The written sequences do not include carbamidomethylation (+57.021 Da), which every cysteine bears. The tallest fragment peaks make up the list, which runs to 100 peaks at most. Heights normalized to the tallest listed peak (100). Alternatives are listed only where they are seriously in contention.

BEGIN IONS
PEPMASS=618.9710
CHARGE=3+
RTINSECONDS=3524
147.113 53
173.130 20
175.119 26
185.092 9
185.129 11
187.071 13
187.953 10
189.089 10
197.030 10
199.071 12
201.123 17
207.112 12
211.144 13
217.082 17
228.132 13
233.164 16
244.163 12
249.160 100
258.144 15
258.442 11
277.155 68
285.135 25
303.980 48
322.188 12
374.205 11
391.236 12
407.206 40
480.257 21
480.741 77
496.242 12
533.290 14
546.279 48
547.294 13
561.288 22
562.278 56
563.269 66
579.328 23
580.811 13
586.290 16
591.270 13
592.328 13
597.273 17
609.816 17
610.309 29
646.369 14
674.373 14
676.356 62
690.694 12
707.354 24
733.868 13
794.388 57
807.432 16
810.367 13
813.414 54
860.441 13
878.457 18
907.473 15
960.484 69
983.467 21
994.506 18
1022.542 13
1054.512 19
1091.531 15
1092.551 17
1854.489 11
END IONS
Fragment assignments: y1 at 147.113; a2 at 189.089; b2-H2O at 199.071; b2 at 217.082; b5-H2O at 496.242; y11²⁺ at 546.279; y6 at 592.328; y7 at 707.354; y8 at 794.388; y9 at 907.473; y10 at 994.506
Best candidate: ESSPLYSPSLSDSTSAVK - 0.90
Mods: none
Formula: C79H127N19O32
Theoretical neutral mass: 1853.8895 Da
Precursor mass error: +0.9 ppm
Explained intensity: 18%
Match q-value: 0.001
From protein: Microtubule associated protein 1B (MAP1B, A0A3Q1MTY6)
Residues: 1786-1803
Species: Bos taurus
Order not fixed by the main ion series: E1-S2, S3-S7, S13-V17

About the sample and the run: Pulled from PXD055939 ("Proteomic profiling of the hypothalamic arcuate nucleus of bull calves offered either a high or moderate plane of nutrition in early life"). The biological source of the sample is Bos taurus. The study asks how a high versus moderate plane of nutrition from 2 to 12 weeks of age affects the proteome of the hypothalamic arcuate nucleus in dairy bull calves, in the context of earlier reproductive development. Arcuate nucleus tissue was collected at 12 weeks of age from calves in both diet groups and analysed by label-free proteomics, alongside miRNA and mRNA sequencing. Experimental condition: material: hypothalamic arcuate nucleus. The digesting enzyme was trypsin. Run on Q Exactive HF, fragmented with HCD.